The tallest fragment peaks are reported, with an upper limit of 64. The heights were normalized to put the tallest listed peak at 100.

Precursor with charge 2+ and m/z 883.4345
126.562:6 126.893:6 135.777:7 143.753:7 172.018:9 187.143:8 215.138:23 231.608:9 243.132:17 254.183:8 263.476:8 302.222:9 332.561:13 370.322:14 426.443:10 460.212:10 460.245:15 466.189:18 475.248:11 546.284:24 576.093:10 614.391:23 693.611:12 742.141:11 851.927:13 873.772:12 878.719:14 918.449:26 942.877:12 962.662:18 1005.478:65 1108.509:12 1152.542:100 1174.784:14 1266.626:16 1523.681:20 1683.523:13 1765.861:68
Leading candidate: LEGNSLFSSGDIAGAAEK - 90%
Theoretical neutral mass: 1764.8530 Da
Precursor error: +0.8 ppm
Explained intensity: 39%
Bond coverage: 6 of 17
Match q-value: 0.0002
Observed mass: 1764.854 Da
Residues whose order the peaks leave open: L1-E2, G3-L6, S9-I12, G14-K18
Labelled peaks: 215.138 = a2+, 243.132 = b2+, 475.248 = y5+, 546.284 = y6+, 918.449 = y10+, 1005.478 = y11+, 1152.542 = y12+

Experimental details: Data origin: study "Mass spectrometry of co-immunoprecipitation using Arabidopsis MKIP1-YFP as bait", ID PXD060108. Organism(s): Arabidopsis thaliana. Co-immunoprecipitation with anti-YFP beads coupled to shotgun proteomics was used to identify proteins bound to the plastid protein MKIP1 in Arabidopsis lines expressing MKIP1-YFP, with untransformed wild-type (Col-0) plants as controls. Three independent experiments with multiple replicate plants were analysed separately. Experimental condition: strain: Col-0; extract: anti-YFP co-immunoprecipitate. Peptides were produced with trypsin as the protease. The instrument in this experiment was Q Exactive. Fragments with a clear isotope pattern were recalculated as singly charged ions.